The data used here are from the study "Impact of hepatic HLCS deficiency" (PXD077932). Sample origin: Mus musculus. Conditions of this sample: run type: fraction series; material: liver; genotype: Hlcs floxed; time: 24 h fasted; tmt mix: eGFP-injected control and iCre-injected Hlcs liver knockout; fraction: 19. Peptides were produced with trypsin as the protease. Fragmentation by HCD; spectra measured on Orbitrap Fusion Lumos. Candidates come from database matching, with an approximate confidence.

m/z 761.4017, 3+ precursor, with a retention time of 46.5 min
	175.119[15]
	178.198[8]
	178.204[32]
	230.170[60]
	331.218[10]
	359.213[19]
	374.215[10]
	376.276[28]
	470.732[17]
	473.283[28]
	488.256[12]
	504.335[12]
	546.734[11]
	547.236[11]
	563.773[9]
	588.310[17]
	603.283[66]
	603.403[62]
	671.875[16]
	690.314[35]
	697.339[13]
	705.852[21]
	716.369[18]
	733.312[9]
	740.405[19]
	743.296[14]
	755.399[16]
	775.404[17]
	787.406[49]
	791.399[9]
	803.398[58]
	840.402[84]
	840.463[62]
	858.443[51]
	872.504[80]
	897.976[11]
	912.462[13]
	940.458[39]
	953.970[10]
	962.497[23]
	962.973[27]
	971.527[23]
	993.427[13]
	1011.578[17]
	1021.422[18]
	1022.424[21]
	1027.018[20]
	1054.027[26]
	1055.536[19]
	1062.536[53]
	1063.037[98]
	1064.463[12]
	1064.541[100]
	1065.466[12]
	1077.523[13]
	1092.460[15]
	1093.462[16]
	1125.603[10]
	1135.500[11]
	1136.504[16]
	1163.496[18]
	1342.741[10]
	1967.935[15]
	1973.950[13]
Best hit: (tmt)-EEDSLHWQRPGDVQK(tmt)
P(correct): 0.99
PTMs: a TMT 6/10/11-plex tag on the N-terminus and a TMT 6/10/11-plex tag on K15 | Molecular formula: C94[13C]8H158N26[15N]2O31 | Theoretical neutral mass: 2281.1857 Da | Error: -1.1 ppm | Explained intensity: 50% | Bond coverage: 11 of 14 | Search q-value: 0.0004 | Species: Mus musculus | Stretches of unproven order: Q8-R9, P10-D12
Peak identities:
230.170,tag ion
331.218,a1
359.213,b1
376.276,y1
470.732,b6++
488.256,b2
504.335,y2
563.773,b7++
603.283,b3
603.403,y3
671.875,y9++
690.314,b4
697.339,b9-NH3++
705.852,b9++
740.405,y10++
755.399,p-H2O+++
775.404,a5
803.398,b5
840.402,b12++
840.463,y12++
872.504,y6
897.976,y13++
912.462,a6
940.458,b6
953.970,b14++
962.497,y14++
1011.578,y7-NH3
1342.741,y9